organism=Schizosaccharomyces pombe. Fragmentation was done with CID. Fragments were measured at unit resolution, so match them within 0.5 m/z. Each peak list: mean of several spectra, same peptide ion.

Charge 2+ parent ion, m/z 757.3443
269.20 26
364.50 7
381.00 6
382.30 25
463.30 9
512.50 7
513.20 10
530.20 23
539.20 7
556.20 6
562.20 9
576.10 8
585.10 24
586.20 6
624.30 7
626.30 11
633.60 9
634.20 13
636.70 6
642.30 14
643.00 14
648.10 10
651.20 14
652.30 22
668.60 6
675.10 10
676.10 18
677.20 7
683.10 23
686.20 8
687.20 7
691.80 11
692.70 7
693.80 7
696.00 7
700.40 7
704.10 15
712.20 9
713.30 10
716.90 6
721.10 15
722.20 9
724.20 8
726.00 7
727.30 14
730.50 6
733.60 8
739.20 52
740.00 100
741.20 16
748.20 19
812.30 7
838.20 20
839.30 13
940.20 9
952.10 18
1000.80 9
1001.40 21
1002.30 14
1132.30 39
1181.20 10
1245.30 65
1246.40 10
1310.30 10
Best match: MHLMYYLNDEGK (prob. 99%)
Modifications: none | Formula: C67H100N16O20S2 | Calculated mass: 1512.6741 Da | Explained intensity: 32% | Bonds covered: 9 of 11 | From protein: H/ACA ribonucleoprotein complex subunit nop10 (nop10, Q9P7M5) | Location: 1-12 | Organism: Schizosaccharomyces pombe
Labelled peaks:
  513.20 b4
  562.20 y5
  648.10 a5
  675.10 y6
  676.10 b5
  677.20 b5 isotope
  691.80 y11++
  748.20 prec-H2O++
  838.20 y7
  952.10 b7
  1001.40 y8
  1002.30 y8 isotope
  1132.30 y9
  1181.20 b9
  1245.30 y10
  1246.40 y10 isotope
  1310.30 b10